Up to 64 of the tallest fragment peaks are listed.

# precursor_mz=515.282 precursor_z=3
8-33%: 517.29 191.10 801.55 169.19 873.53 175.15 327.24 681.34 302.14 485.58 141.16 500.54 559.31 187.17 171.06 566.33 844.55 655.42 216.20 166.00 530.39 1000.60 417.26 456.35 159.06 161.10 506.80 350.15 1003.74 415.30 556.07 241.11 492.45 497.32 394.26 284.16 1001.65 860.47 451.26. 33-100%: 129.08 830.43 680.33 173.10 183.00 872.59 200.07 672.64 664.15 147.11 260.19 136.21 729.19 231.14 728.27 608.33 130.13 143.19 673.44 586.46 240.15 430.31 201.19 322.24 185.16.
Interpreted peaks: y1 at 147.11, y2 at 260.19, y3 2+ at 187.17, y4 at 430.31, y5 at 559.31, y7 at 801.55, y8 at 872.59, y9 at 1000.60, y11 2+ at 608.33, b2 at 200.07, b11 2+ at 586.46, y1-H2O at 129.08, y10-H2O 2+ at 556.07, y6-NH3 or b6-NH3 at 655.42, y8 M+1 at 873.53, y9 M+1 at 1001.65
Peptide call: AQESQKAELEGIIK (prob. 99%)
Mods: none; Elemental formula: C66H114N18O24; Calculated monoisotopic mass: 1542.8253 Da; Explained intensity: 29%; Protein match: Protein HemX (hemX, P09127); Protein's organism: Escherichia coli; Order not fixed by the main ion series: A1-Q2, S4-Q5, E8-L9

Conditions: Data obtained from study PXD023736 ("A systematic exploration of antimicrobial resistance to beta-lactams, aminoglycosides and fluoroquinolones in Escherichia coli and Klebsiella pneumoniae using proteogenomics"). Taxonomy: Escherichia coli. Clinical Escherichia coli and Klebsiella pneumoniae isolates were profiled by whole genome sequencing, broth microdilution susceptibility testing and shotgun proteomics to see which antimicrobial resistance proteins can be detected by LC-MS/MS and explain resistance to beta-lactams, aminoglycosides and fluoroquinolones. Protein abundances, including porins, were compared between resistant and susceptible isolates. The sample: material: cell pellet; medium: Mueller-Hinton II broth; time: overnight culture. The protease here was trypsin. The mass spectrometer used was Orbitrap Fusion Lumos, with HCD as the fragmentation method. Fragment m/z values are accurate only to about 0.5.